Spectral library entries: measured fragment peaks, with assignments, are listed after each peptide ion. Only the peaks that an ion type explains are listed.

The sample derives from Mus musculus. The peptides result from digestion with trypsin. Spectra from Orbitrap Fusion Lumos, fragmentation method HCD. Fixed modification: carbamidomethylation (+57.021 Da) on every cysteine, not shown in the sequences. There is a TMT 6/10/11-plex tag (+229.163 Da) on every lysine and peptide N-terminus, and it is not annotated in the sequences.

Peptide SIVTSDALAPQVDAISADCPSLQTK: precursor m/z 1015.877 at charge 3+
185.092	3	internal-PS
198.124	7	internal-PQ-CO
215.103	3	internal-VD
226.119	43	internal-PQ
230.170	18	tag ion
274.104	4	internal-SDA
276.065	3	internal-DC
286.140	3	internal-VDA
297.156	2	internal-APQ
304.114	2	internal-TSD
317.203	5	b1
325.187	14	internal-PQV
376.276	21	y1
402.291	3	a2
426.236	3	internal-PSLQ
430.287	15	b2
440.214	29	internal-PQVD
451.780	4	y6^2
477.324	25	y2
511.252	17	internal-PQVDA
529.355	25	b3
587.372	3	y3-H2O
588.356	4	y3-NH3
605.383	21	y3
624.335	2	internal-PQVDAI
630.403	12	b4
699.423	2	b5-H2O
717.435	5	b5
718.467	9	y4
805.499	6	y5
814.451	4	b6-H2O
832.462	62	b6
875.504	5	a7
884.538	3	y6-H2O
902.551	47	y6
903.498	80	b7
998.572	4	b8-H2O
1044.563	2	y7-H2O
1059.625	4	a9
1062.582	19	y7
1069.610	4	b9-H2O
1087.620	100	b9
1177.609	19	y8
1248.646	12	y9
1312.729	3	b11
1317.668	4	y10-H2O
1318.664	5	y10-NH3
1335.678	27	y10
1448.762	5	y11
1634.826	4	y13
Confidence: very high